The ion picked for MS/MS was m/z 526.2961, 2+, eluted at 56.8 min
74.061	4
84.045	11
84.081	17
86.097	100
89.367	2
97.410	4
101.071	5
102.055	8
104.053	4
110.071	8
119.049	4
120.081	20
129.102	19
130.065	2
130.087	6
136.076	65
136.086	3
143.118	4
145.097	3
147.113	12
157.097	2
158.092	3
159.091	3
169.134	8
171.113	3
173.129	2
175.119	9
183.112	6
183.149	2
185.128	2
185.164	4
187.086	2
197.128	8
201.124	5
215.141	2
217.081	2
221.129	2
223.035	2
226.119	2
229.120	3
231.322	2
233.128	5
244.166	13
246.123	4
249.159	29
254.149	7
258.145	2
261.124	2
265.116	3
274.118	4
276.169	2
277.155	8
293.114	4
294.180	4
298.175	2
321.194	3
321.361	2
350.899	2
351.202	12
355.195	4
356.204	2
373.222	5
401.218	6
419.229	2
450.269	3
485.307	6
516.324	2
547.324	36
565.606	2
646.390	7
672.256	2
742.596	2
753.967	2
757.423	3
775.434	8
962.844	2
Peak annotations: immonium E-H2O (84.045), immonium K-NH3 (84.081), immonium L/I (86.097), immonium E (102.055), immonium F (120.081), y1-H2O (129.102), y1-NH3 (130.087), immonium Y (136.076), y1 (147.113), internal-VG (157.097), internal-VP-CO (169.134), internal-VP (197.128), internal-EV-CO (201.124), internal-EV (229.120), a2 (249.159), internal-PVG (254.149), internal-YE-CO (265.116), y2-H2O (276.169), b2 (277.155), internal-YE (293.114), y2 (294.180), y3 (351.202), internal-PVGF (401.218), y4 (450.269), y5 (547.324), y6 (646.390), y7-H2O (757.423), y7 (775.434)
Rank 1: LYEVPVGFK (99%)
PTMs: none
Molecular formula: C52H78N10O13
Calculated mass: 1050.5750 Da
Matched intensity: 72%
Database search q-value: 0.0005
Precursor neutral mass: 1050.578 Da

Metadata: Protein cleavage by trypsin. Fragmentation by HCD; spectra measured on Q Exactive.